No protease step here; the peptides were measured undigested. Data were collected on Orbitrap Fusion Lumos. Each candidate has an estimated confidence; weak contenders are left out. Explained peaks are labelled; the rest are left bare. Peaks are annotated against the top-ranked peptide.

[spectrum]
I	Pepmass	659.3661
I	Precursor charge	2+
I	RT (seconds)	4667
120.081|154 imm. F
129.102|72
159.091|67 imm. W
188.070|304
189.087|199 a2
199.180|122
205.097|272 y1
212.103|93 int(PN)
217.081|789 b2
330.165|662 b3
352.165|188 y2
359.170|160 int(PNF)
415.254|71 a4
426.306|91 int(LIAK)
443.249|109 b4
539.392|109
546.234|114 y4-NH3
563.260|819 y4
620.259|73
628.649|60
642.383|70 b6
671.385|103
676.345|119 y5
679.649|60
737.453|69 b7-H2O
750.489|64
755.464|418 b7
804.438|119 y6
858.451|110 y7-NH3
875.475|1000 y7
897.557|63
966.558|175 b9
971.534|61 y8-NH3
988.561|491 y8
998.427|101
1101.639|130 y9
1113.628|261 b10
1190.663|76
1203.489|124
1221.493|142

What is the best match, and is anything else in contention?
SELIAKIPNFW, very high, 99%

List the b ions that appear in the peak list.
b2, b3, b4, b6, b7, b9 and b10.